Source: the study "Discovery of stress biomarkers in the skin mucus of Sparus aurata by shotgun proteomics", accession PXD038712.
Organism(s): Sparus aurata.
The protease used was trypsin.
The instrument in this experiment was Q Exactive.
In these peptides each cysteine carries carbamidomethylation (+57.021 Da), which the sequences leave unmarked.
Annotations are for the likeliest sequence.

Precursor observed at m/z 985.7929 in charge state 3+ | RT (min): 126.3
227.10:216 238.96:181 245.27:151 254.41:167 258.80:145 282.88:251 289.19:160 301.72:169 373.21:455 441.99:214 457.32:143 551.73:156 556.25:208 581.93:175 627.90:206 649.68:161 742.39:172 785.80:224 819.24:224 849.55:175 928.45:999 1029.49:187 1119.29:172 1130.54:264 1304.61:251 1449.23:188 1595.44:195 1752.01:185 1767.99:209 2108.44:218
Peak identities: {"y_3": 373.21, "internal PAAGMQ": 556.25, "y_9": 928.45, "b_10": 1029.49, "y_11": 1130.54, "y_13": 1304.61}
Sequence: PLSTDEALDSLSAGFM(+15.99)SSTTPAAGMQPEK
P(correct): 55%